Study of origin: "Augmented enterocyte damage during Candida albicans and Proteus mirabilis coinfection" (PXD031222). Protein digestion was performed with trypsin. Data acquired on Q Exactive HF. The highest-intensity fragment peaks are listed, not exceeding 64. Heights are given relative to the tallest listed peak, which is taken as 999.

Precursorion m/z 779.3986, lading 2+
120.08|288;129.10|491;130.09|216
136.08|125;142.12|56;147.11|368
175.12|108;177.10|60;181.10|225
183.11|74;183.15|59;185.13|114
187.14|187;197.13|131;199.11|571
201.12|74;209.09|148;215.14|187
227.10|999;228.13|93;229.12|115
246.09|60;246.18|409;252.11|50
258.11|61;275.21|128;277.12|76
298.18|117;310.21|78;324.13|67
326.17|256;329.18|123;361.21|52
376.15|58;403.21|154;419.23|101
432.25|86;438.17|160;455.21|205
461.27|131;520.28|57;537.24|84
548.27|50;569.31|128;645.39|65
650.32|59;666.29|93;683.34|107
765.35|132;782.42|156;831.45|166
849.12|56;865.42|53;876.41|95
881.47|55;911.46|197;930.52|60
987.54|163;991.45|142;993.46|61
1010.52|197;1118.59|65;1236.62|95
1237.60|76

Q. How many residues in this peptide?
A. 14 residues long.

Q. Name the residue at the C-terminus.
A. K, lysine.

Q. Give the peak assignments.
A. {"y1-H2O": 129.10, "y1-NH3": 130.09, "y1": 147.11, "a2": 181.10, "b2": 209.09, "y2": 246.18, "int HAD": 324.13, "int PEV": 326.17, "y3": 361.21, "b4": 419.23, "y4": 432.25, "int NHAD": 438.17, "int PEVE": 455.21, "b5": 548.27, "y5": 569.31, "y6": 683.34, "y7": 782.42, "y8": 911.46, "y9": 1010.52, "y11": 1236.62}

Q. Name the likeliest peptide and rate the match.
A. {"(-17.03)-QPIPEVEVNHADVK": 0.99}

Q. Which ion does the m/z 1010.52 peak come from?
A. What appears at m/z 1010.52 is y9, namely the last 9 residues (VEVNHADVK), charge 1+.

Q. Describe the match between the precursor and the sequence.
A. The theoretical value, m/z 779.3990, yields a relative error of -0.5 ppm.

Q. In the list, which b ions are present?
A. b2, b4 and b5.